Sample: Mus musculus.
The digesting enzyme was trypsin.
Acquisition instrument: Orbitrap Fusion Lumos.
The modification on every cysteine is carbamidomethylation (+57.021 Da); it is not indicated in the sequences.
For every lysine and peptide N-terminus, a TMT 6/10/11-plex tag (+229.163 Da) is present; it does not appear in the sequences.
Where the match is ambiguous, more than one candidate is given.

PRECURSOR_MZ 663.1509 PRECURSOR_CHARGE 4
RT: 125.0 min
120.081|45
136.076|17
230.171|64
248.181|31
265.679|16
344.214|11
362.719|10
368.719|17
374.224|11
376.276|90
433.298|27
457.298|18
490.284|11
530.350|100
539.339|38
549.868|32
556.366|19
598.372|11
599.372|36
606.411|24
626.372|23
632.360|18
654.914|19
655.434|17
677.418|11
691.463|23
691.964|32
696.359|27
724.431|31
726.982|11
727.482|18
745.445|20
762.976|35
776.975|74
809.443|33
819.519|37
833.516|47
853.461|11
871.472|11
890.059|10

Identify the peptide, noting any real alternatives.
1. NIVVVEGVRIPFLLSGTSYK, probability 99%

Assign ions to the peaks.
376.276 y1, 776.975 b12(2+), 230.171 cleaved tag, 833.516 b13(2+), 120.081 imm. F, 539.339 y2, 626.372 y3, 654.914 b10(2+), 556.366 b3, 457.298 b2, 655.434 b4, 136.076 imm. Y, 853.461 y6-H2O, 344.214 b1, 598.372 b9(2+), 871.472 y6, 890.059 b14(2+)